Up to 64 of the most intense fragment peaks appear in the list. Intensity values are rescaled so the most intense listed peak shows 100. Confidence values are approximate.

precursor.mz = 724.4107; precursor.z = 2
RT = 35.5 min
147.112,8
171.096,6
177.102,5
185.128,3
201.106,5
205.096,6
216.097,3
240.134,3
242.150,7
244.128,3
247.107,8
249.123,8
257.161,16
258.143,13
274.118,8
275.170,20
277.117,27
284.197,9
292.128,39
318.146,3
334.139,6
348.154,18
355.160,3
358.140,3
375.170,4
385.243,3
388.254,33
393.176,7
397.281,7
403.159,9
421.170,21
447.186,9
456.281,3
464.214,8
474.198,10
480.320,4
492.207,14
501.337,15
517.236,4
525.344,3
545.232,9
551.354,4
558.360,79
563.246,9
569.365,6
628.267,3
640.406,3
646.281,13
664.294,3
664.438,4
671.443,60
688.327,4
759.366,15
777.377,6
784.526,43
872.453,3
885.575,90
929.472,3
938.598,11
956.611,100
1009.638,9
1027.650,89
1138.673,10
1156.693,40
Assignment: SGFEAATLIGLLQK (99%)
Elemental formula: C66H110N16O20
Theoretical neutral mass: 1446.8082 Da
Mass error: -1.0 ppm
Matched intensity: 92%
Backbone bonds with an ion: 11 of 13
Stretches of unproven order: S1-F3
Peak assignments:
147.112,y1
177.102,int(GF-CO)
205.096,int(GF)
242.150,int(LQ)
244.128,int(AAT)
249.123,int(FE-CO)
257.161,y2-H2O
258.143,y2-NH3
274.118,b3-H2O
275.170,y2
277.117,int(FE)
284.197,int(LIG)
292.128,b3
334.139,int(GFE)
348.154,int(FEA)
385.243,int(TLIG)
388.254,y3
393.176,a4
397.281,int(LIGL)
403.159,b4-H2O
421.170,b4
464.214,a5
474.198,b5-H2O
492.207,b5
501.337,y4
545.232,b6-H2O
558.360,y5
563.246,b6
646.281,b7-H2O
664.294,b7
671.443,y6
759.366,b8-H2O
777.377,b8
784.526,y7
872.453,b9-H2O
885.575,y8
929.472,b10-H2O
938.598,y9-H2O
956.611,y9
1009.638,y10-H2O
1027.650,y10
1138.673,y11-H2O
1156.693,y11

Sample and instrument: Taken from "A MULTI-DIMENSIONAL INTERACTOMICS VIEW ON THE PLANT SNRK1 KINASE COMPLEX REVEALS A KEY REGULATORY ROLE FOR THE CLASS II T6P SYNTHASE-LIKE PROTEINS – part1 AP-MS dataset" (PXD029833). The sample comes from Arabidopsis thaliana. The enzyme used for digestion was trypsin.